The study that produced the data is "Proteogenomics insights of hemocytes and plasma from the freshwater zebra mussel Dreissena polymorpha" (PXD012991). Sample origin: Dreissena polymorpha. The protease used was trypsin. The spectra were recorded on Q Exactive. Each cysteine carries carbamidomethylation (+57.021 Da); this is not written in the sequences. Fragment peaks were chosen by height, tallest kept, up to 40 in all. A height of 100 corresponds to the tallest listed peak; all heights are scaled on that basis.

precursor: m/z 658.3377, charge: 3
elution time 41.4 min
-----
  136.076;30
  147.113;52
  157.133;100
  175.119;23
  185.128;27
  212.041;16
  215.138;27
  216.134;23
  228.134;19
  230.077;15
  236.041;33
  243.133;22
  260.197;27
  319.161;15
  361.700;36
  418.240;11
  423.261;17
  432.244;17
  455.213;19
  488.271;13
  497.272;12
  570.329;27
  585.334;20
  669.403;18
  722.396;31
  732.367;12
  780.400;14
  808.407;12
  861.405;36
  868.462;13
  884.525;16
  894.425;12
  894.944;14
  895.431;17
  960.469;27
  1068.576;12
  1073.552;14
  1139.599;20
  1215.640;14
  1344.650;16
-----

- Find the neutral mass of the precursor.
  A neutral mass of 1971.991 Da follows from (m/z − 1.00728) × 3.

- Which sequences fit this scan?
  ALNDSKEDSESKVFYLK - 0.90

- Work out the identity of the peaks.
  147.113 (y1) | 260.197 (y2) | 423.261 (y3) | 570.329 (y4) | 669.403 (y5) | 884.525 (y7) | 1215.640 (y10) | 780.400 (y13 2+) | 894.944 (y15 2+) | 185.128 (b2) | 157.133 (a2) | 216.134 (SK internal) | 228.134 (LN internal) | 230.077 (ND internal) | 136.076 (imm(Y))

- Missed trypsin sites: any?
  Count: 2. Location: after K6 and K12.

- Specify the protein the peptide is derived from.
  14-3-3 domain-containing protein (DPMN_086258, A0A9D3YH81), residues 109 to 125.

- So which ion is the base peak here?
  Peak m/z 157.133 -> a2: the first 2 residues (AL), charge 1+, minus CO.

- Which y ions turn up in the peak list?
  y1, y2, y3, y4, y5, y7, y10, y13 and y15.